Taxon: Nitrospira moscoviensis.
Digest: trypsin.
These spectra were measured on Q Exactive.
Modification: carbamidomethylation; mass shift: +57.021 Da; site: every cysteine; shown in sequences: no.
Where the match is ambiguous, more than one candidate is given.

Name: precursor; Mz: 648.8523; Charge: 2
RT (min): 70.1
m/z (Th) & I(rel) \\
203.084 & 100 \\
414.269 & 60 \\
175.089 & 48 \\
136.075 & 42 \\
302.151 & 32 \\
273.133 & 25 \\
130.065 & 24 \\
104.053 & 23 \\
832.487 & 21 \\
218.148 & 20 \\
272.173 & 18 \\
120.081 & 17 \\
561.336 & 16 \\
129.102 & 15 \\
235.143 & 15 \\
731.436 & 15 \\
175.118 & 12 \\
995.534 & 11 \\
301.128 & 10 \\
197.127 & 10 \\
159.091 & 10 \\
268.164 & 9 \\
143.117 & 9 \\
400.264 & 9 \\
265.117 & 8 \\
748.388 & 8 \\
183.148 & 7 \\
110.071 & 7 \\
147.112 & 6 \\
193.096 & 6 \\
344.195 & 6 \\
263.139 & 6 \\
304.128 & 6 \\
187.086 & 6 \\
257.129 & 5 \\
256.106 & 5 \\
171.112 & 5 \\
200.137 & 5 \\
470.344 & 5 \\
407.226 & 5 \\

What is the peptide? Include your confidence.
MAVYTGIFPVAK (99%)

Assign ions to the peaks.
147.112	y1
218.148	y2
414.269	y4
561.336	y5
731.436	y7
832.487	y8
203.084	b2
302.151	b3
129.102	y1-H2O
200.137	y2-H2O
175.089	a2
143.117	int(AV-CO)
171.112	int(AV)
197.127	int(PV)
235.143	int(VY-CO)
263.139	int(VY)
265.117	int(YT)
268.164	int(PVA)
344.195	int(FPV)
104.053	imm. M
120.081	imm. F
136.075	imm. Y